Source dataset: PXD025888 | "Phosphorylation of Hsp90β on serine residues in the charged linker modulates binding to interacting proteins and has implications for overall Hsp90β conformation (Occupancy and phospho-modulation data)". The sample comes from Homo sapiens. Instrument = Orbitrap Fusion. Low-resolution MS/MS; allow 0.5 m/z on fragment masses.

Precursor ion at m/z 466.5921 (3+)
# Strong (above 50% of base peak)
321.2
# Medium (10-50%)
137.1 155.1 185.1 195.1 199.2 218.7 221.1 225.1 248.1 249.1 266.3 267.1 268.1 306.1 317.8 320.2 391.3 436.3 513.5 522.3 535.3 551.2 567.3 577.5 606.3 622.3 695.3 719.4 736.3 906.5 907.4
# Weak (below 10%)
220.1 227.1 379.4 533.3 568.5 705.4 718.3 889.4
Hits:
* LLQHGINADDK(+8.01)R(+10.01)	99%
Modified residues: a heavy SILAC label on K11 and a heavy SILAC label on R12
Monoisotopic mass: 1396.7542 Da
Explained intensity: 53%
Bonds covered: 9 of 11
Measured neutral mass: 1396.754 Da
Ions assigned: 185.1 -> y(1) | 199.2 -> a(2) | 218.7 -> y(3)^2 | 227.1 -> b(2) | 321.2 -> y(2) | 436.3 -> y(3) | 522.3 -> y(9)^2 | 533.3 -> y(4)-H2O | 551.2 -> y(4) | 622.3 -> y(5) | 718.3 -> y(6)-H2O | 719.4 -> y(6)-NH3 | 736.3 -> y(6) | 889.4 -> y(8)-NH3 | 906.5 -> y(8) | 907.4 -> y(8) 13C